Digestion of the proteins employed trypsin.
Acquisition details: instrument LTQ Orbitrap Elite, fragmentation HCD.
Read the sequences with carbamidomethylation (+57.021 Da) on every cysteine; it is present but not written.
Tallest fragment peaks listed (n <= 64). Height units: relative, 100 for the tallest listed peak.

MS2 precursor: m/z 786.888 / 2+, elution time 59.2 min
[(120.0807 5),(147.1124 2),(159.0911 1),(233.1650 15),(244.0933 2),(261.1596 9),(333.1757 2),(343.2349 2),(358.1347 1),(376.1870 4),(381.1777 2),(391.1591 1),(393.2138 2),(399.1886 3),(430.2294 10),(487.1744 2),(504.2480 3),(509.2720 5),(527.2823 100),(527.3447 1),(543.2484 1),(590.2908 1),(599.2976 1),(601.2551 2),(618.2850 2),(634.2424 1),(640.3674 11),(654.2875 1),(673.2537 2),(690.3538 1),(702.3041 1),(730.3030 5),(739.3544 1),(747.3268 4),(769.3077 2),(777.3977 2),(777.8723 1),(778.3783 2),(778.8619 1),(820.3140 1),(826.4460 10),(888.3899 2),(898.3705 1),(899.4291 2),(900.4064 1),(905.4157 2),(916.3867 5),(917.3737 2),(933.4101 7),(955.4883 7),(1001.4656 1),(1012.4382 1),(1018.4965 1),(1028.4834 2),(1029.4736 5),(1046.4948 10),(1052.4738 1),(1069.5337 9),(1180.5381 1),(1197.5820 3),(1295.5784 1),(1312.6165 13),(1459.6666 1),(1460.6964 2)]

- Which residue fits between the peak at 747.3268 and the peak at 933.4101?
  The difference is 186.0833, which corresponds to tryptophan (W), residue mass 186.0793.

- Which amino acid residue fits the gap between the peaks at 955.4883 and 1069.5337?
  Gap: 114.0454 | Match: asparagine (N) | Residue mass: 114.0429

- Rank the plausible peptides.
  LFDQNEWLPPGEK
Conf.: very high, 99%

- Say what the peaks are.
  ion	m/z
Imm-F	120.0807
y1	147.1124
Imm-W	159.0911
a2	233.1650
int(DQ)	244.0933
b2	261.1596
y3	333.1757
int(DQN)	358.1347
b3	376.1870
int(PPGE)	381.1777
int(FDQ)	391.1591
y4	430.2294
int(DQNE)	487.1744
b4	504.2480
y5-18	509.2720
y5	527.2823
y10-18^2	590.2908
y10^2	599.2976
b5	618.2850
y6	640.3674
b6-17	730.3030
b6	747.3268
precursor-17^2	778.3783
y7	826.4460
a7	905.4157
b7-17	916.3867
b7	933.4101
y8	955.4883
a8	1018.4965
b8-18	1028.4834
b8-17	1029.4736
b8	1046.4948
y9	1069.5337
y10	1197.5820
y11-17	1295.5784
y11	1312.6165

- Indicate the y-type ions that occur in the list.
  y1, y3, y4, y5, y6, y7, y8, y9, y10 and y11.

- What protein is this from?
  Pre-mRNA-splicing factor ATP-dependent RNA helicase-like protein cdc28 (cdc28, Q10752), residues 359 to 371.

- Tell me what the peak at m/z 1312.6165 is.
  m/z 1312.6165 represents y11, namely the last 11 residues (DQNEWLPPGEK), charge 1+.

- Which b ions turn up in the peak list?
  b2, b3, b4, b5, b6, b7 and b8.